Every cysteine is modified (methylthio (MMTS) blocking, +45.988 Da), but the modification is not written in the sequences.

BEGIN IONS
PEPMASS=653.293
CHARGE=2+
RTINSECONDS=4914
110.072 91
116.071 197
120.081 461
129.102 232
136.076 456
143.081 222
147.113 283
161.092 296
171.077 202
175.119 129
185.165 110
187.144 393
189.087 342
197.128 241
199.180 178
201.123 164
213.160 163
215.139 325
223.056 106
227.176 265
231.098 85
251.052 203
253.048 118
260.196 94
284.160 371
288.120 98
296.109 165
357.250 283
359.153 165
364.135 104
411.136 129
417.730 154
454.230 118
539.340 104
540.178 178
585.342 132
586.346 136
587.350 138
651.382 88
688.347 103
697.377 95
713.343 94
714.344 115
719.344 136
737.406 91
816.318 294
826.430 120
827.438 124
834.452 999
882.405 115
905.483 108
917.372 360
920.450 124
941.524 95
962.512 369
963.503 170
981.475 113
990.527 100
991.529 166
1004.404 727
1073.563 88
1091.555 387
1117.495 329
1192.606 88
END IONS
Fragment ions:
147.113 → y1 +K
296.109 → y2 +C
411.136 → y3 +D
540.178 → y4 +E
816.318 → y6 +YL
917.372 → y7 +T
1004.404 → y8 +S
1117.495 → y9 +L
189.087 → b2 +ST
129.102 → y1-H2O
171.077 → b2-H2O
284.160 → b3-H2O
161.092 → a2
136.076 → Y immonium
First choice: STLSTYLEDCK
P(correct): 0.99
PTMs: only the fixed ones
Calculated monoisotopic mass: 1304.5628 Da
Bond coverage: 8 of 10
From protein: COMM domain-containing protein 3 (Commd3, Q6P9U3)
Residues: 81-91
Protein's organism: Rattus norvegicus
Precursor neutral mass: 1304.571 Da
Residues the ladder does not order: S1-T2, Y6-L7
Likely interfering peptide: LTEGAPSGWFLK (2+), giving b2 215.139, y2 260.196, b8 713.343, y7 834.452, y8 905.483, y9 962.512, y10 1091.555, y11 1192.606

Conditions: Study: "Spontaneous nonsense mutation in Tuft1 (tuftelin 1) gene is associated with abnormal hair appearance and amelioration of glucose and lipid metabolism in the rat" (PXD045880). Taxonomy: Rattus norvegicus. enzyme=trypsin. The instrument was Orbitrap Exploris 480, and the fragmentation method was HCD.